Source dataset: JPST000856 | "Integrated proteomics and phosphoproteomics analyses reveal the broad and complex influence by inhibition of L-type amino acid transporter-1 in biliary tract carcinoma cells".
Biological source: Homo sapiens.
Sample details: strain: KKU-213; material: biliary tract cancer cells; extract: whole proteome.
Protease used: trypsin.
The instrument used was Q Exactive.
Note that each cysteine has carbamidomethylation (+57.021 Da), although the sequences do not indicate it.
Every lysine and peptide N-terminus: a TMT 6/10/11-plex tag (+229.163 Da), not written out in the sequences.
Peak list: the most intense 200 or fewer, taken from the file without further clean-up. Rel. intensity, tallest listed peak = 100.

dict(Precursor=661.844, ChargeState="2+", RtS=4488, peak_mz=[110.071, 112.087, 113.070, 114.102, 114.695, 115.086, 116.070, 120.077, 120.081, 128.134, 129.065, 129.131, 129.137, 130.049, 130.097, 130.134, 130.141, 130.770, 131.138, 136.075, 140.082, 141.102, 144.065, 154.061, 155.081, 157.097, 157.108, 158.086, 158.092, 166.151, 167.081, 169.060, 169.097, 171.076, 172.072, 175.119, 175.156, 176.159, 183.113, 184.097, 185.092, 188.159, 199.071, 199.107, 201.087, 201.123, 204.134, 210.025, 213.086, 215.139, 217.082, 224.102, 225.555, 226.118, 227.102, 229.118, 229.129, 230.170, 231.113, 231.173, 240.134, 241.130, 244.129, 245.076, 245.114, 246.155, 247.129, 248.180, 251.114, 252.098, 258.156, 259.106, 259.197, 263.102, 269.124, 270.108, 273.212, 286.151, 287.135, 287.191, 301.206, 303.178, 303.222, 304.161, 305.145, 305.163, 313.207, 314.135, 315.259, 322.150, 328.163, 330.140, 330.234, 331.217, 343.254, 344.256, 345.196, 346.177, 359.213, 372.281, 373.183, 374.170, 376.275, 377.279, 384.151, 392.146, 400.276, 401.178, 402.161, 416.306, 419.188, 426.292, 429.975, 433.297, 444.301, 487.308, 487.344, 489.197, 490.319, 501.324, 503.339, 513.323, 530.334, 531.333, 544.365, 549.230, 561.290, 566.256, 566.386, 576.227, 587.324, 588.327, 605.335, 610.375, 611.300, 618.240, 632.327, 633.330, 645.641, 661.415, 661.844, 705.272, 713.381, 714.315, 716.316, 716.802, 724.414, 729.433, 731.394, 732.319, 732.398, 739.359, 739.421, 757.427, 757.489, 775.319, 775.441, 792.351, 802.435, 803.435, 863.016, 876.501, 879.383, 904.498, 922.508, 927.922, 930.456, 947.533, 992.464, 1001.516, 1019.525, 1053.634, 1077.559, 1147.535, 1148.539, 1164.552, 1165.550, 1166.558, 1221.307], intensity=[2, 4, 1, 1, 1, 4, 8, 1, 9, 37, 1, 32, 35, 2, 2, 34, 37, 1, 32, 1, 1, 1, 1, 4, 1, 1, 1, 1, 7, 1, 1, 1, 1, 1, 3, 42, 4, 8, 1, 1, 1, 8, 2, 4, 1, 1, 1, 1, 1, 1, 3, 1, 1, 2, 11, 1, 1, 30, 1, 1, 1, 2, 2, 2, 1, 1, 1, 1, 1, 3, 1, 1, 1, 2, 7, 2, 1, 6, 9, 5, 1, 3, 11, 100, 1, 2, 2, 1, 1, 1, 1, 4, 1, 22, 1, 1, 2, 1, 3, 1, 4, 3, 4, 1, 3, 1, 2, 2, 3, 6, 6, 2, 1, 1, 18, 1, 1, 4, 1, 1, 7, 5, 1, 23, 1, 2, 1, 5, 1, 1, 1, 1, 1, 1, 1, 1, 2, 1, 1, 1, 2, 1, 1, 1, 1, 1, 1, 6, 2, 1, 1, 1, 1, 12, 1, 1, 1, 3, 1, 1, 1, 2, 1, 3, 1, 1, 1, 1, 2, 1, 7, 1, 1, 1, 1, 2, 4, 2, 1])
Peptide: TLSPEFN[Deamidated]ER
Probability correct: 99%
Other candidates: -
Molecular formula: C55[13C]4H92N13[15N]O20; Monoisotopic mass: 1321.6717 Da; Bond coverage: 7 of 8; Protein's organism: Homo sapiens; Precursor neutral mass: 1321.673 Da; Order not fixed by the main ion series: P4-E5
Fragment assignments:
immonium R-NH3	112.087
immonium F	120.081
tag reporter	128.134
tag reporter	129.131
tag reporter	129.137
tag reporter	130.134
tag reporter	130.141
tag reporter	131.138
SP-CO internal	157.097
y1-H2O	157.108
y1-NH3	158.092
SP-H2O internal	167.081
y1	175.119
LS-H2O internal	183.113
SP internal	185.092
PE-CO internal	199.107
LS internal	201.123
N[Deamidated]E-CO internal	217.082
PE internal	227.102
intact tag	230.170
intact tag isotope	231.173
N[Deamidated]E internal	245.076
FN[Deamidated] internal	263.102
y2-H2O	286.151
y2-NH3	287.135
a1	303.222
y2	304.161
y2 isotope	305.163
SPE internal	314.135
b1	331.217
PEF internal	374.170
EFN[Deamidated] internal	392.146
y3-H2O	401.178
y3-NH3	402.161
a2	416.306
y3	419.188
b2-H2O	426.292
b2	444.301
PEFN[Deamidated] internal	489.197
a3	503.339
b3-H2O	513.323
b3	531.333
y4-NH3	549.230
y4	566.256
b4-H2O	610.375
PEFN[Deamidated]E internal	618.240
precursor++	661.844
a5	729.433
b5-H2O	739.421
b5	757.427
y6-NH3	775.319
y6	792.351
a6	876.501
y7	879.383
b6	904.498
y8	992.464
b7-H2O	1001.516
b7	1019.525